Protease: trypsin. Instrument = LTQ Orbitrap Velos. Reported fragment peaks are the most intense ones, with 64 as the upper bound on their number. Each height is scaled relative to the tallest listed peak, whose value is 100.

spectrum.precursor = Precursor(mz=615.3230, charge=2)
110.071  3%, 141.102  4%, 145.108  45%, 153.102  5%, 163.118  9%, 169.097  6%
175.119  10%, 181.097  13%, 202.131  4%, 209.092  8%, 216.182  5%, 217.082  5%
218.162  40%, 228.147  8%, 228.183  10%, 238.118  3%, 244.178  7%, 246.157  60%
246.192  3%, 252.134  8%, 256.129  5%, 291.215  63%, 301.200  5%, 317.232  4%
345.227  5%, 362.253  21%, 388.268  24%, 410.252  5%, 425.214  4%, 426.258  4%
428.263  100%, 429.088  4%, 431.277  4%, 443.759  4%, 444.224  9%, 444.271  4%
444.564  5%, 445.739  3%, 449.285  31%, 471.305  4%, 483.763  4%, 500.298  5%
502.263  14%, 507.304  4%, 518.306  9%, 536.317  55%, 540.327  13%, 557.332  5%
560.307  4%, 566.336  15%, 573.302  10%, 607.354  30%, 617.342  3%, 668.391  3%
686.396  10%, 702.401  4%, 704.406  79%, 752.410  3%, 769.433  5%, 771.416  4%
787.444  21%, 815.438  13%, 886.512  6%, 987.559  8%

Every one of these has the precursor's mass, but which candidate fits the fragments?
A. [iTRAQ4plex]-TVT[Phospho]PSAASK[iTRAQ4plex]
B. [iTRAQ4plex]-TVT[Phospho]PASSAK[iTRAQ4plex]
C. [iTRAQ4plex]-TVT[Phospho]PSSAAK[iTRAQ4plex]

Candidate B. The number of matched b and y ions is 6 for A, 8 for B and 6 for C.

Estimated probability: 99%
Interpreted peaks: 141.10 (int. PA-CO); 145.11 (cleaved tag); 169.10 (int. PA); 218.16 (a1); 238.12 (int. PAS-H2O); 246.16 (b1); 256.13 (int. PAS); 291.22 (y1); 317.23 (a2); 345.23 (b2); 362.25 (y2); 428.26 (b3-H3PO4); 431.28 (y3-H2O); 443.76 (y8-H3PO4++); 449.29 (y3); 518.31 (y4-H2O); 536.32 (y4); 566.34 (parent-H3PO4++); 607.35 (y5); 686.40 (y6-H2O); 704.41 (y6); 787.44 (y7-H3PO4); 886.51 (y8-H3PO4)